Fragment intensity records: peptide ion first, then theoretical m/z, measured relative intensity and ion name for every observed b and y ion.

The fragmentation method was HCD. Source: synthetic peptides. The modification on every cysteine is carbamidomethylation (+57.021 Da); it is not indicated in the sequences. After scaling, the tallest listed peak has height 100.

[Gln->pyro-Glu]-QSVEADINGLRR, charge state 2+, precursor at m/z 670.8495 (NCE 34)
MZ=175.119|INT=19.0 (y1)
MZ=298.140|INT=8.0 (b3)
MZ=331.220|INT=1.0 (y2)
MZ=364.730|INT=100.0 (y6^2)
MZ=422.243|INT=5.0 (y7^2)
MZ=427.182|INT=15.0 (b4)
MZ=457.762|INT=29.0 (y8^2)
MZ=498.219|INT=5.0 (b5)
MZ=501.326|INT=2.0 (y4)
MZ=522.283|INT=4.0 (y9^2)
MZ=571.817|INT=3.0 (y10^2)
MZ=613.246|INT=7.0 (b6)
MZ=615.369|INT=4.0 (y5)
MZ=726.330|INT=1.0 (b7)
MZ=728.453|INT=3.0 (y6)
MZ=843.480|INT=3.0 (y7)
MZ=914.517|INT=2.0 (y8)
MZ=1043.559|INT=2.0 (y9)
MZ=1166.580|INT=7.0 (b11)

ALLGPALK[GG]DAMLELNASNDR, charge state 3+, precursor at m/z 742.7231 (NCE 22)
MZ=185.128|INT=41.0 (b2)
MZ=298.213|INT=33.0 (b3)
MZ=338.654|INT=7.0 (y6^2)
MZ=355.234|INT=30.0 (b4)
MZ=395.196|INT=15.0 (y7^2)
MZ=404.189|INT=10.0 (y3)
MZ=452.287|INT=8.0 (b5)
MZ=491.221|INT=46.0 (y4)
MZ=516.259|INT=16.0 (y9^2)
MZ=562.258|INT=29.0 (y5)
MZ=581.780|INT=9.0 (y10^2)
MZ=598.329|INT=16.0 (b11^2)
MZ=636.408|INT=22.0 (b7)
MZ=654.871|INT=16.0 (b12^2)
MZ=676.301|INT=100.0 (y6)
MZ=719.392|INT=50.0 (b13^2)
MZ=775.934|INT=32.0 (b14^2)
MZ=789.385|INT=55.0 (y7)
MZ=795.881|INT=13.0 (y13^2)
MZ=832.956|INT=19.0 (b15^2)
MZ=852.423|INT=12.0 (y14^2)
MZ=868.474|INT=35.0 (b16^2)
MZ=918.428|INT=47.0 (y8)
MZ=936.468|INT=92.0 (y16^2)
MZ=964.978|INT=92.0 (y17^2)
MZ=1021.520|INT=65.0 (y18^2)
MZ=1031.512|INT=19.0 (y9)
MZ=1064.610|INT=9.0 (b10)
MZ=1195.650|INT=14.0 (b11)
MZ=1437.777|INT=8.0 (b13)